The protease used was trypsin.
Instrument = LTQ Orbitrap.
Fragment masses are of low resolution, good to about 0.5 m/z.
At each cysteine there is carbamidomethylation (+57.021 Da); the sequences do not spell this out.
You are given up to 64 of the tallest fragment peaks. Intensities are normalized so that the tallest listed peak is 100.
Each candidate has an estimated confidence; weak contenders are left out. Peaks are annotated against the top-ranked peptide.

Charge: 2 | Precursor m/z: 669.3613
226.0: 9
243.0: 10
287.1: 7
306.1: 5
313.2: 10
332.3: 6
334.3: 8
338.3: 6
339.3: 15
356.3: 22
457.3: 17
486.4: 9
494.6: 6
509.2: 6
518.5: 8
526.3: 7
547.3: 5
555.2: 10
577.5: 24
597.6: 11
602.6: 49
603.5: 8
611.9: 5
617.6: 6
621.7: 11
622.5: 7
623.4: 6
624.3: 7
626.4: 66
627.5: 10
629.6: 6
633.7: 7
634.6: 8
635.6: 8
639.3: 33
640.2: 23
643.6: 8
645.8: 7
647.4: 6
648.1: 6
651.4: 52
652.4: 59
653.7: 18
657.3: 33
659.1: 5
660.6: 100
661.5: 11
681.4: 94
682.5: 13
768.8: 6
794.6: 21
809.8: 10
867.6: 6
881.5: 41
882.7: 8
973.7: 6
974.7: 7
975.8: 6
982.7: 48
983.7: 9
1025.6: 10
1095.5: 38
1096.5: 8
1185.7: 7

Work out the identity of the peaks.
313.2 y2+, 681.4 y6+, 794.6 y7+, 881.5 y8+, 982.7 y9+, 1095.5 y10+, 243.0 b2+, 356.3 b3+, 457.3 b4+, 657.3 b6+, 1025.6 b10+, 1185.7 b11+, 226.0 b2-NH3+, 338.3 b3-H2O+, 339.3 b3-NH3+, 526.3 b5-H2O+, 639.3 b6-H2O+, 660.6 prec-H2O++, 682.5 y6+ M+1, 882.7 y8+ M+1, 983.7 y9+ M+1, 1096.5 y10+ M+1

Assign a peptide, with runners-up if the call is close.
* NQLTSLPSAICK(+6) (99%)

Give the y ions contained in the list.
y2, y6, y7, y8, y9 and y10.